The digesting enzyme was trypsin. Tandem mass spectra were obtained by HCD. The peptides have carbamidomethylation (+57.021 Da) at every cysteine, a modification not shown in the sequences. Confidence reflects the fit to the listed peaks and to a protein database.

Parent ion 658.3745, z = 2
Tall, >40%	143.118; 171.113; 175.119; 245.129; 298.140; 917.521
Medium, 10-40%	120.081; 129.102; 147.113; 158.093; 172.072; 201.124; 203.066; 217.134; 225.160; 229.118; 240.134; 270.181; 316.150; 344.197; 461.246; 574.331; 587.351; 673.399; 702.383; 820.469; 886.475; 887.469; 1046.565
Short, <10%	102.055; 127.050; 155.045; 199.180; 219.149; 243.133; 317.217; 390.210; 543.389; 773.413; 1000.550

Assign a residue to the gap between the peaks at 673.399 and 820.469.
Between the peaks lies a gap of 147.070, matching phenylalanine (F), for which the residue mass is 147.068.

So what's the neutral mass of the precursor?
1314.734 Da, from (m/z − 1.00728) × 2.

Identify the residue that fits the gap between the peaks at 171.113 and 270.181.
The peaks are 99.068 apart, matching valine (V) with residue mass 99.068.

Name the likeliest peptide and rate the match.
{"AVVEPFVIATNR": "very high, 99%"}

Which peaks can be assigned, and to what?
171.113 [b2], 143.118 [a2], 917.521 [y8], 175.119 [y1], 245.129 [internal-PF], 217.134 [internal-PF-CO], 574.331 [y5], 120.081 [Imm-F], 344.197 [internal-PFV], 673.399 [y6], 461.246 [y4], 270.181 [b3], 229.118 [internal-VE], 820.469 [y7], 201.124 [internal-VE-CO], 1046.565 [y9], 158.093 [y1-NH3], 102.055 [Imm-E], 390.210 [y3]

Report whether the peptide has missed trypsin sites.
Missed sites: 0.

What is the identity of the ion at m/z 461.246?
The peak at m/z 461.246 comes from y4, that is, the last 4 residues (ATNR), charge 1+.